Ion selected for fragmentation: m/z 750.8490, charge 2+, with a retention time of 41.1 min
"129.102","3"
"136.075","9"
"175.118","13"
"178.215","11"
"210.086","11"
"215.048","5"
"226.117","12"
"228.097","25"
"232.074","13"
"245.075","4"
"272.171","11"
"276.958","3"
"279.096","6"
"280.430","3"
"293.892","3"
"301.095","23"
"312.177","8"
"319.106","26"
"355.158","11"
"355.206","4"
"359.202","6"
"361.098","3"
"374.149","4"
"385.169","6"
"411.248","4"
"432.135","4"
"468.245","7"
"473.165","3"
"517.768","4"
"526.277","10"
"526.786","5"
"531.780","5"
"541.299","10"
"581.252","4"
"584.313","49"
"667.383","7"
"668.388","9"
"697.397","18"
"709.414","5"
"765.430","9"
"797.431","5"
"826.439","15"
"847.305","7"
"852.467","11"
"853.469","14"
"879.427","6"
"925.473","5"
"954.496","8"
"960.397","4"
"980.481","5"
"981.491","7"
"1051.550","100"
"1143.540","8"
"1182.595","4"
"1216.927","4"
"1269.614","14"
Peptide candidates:
- AC(+57.02)SMPQELPQSPR (99%)
Modified residues: carbamidomethylation on C2; Monoisotopic mass: 1499.6861 Da; Precursor error: -1.8 ppm; Matched intensity: 59%; Bonds covered: 10 of 12; Source protein: Ubiquitin carboxyl-terminal hydrolase MINDY-1 (MINDY1, Q8N5J2); Location: 93-105; Protein's organism: Homo sapiens; Precursor neutral mass: 1499.683 Da
Annotated peaks:
1051.55,y9
584.31,y5
319.11,b3
301.10,b3-H2O
697.40,y6
826.44,y7
1269.61,y11
232.07,b2
175.12,y1
226.12,internal PQ
272.17,y2
355.16,internal PQE
526.28,y9++
954.50,y8
468.25,internal PQEL
359.20,y3
1182.60,y10
432.14,b4-H2O
517.77,y9-NH3++

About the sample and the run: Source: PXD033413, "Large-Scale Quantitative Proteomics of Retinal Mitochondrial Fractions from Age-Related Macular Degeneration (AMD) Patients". The sample was prepared from Homo sapiens. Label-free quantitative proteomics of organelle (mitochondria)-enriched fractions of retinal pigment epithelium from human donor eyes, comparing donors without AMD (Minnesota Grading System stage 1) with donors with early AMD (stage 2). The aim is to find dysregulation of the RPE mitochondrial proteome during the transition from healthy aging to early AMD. Sample details: material: retinal pigment epithelium, organelle-enriched fraction; clinical group: no AMD (Minnesota Grading System stage 1). Digestion was done with trypsin. Analysis was carried out on Orbitrap Fusion Lumos.